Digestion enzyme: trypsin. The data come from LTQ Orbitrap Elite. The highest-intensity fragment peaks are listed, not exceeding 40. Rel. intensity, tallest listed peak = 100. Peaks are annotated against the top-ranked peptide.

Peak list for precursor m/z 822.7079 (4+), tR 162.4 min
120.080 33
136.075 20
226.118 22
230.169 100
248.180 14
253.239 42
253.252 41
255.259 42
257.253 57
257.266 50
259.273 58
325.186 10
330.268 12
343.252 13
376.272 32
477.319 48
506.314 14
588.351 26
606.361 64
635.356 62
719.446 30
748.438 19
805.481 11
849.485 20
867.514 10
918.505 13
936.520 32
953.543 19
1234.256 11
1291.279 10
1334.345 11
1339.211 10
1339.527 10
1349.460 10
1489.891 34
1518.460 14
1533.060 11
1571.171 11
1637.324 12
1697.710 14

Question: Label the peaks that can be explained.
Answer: 376.272 (y1+ +K(tmt)), 477.319 (y2+ +T), 606.361 (y3+ +E), 719.446 (y4+ +I), 953.543 (y6+ +SF), 343.252 (b1+ +(tmt)-L), 506.314 (b2+ +Y), 635.356 (b3+ +E), 748.438 (b4+ +I), 849.485 (b5+ +T), 936.520 (b6+ +S), 1489.891 (b9+ +PVK(tmt)), 867.514 (b11++ +FP), 588.351 (y3-H2O+), 918.505 (b6-H2O+), 226.118 (internal PQ), 325.186 (internal PQV), 120.080 (imm(F)), 136.075 (imm(Y)), 230.169 (whole tag)

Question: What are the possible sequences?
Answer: (tmt)-LYEITSPVK(tmt)FPQVEGSTSFIETK(tmt), probability 0.99